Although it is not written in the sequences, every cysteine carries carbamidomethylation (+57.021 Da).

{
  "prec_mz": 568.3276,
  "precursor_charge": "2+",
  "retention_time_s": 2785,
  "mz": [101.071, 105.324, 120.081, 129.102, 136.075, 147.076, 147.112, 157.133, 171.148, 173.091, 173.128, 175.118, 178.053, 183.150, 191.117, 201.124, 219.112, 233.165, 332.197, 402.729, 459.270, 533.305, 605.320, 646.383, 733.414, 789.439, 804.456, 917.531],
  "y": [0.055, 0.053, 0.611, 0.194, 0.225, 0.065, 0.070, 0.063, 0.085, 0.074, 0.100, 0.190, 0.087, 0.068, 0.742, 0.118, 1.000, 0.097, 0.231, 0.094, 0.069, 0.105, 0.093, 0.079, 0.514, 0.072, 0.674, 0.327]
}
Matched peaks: y1 +K = 147.112, y4 +TER = 533.305, y5 +L = 646.383, y6 +S = 733.414, y7 +A = 804.456, y7^2 = 402.729, y8 +L = 917.531, y8^2 = 459.270, b2 +AF = 219.112, b3 +L = 332.197, y1-18 = 129.102, a2 = 191.117, internal SL-28 = 173.128, internal SL = 201.124, imm(F) = 120.081
Putative peptide: AFLASLTERK (very high, 99%)
Modifications: none | Monoisotopic mass: 1134.6397 Da | Bonds covered: 6 of 9 | Residues the ladder does not order: A1-F2, T7-R9

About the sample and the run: Sample details: organism: Mycobacterium smegmatis; material: cell lysate immunoprecipitate; treatment: anti-FLAG pull-down; time: 12 h growth. Digestion protease: trypsin. Note that the data were acquired on orbitrap with HCD fragmentation.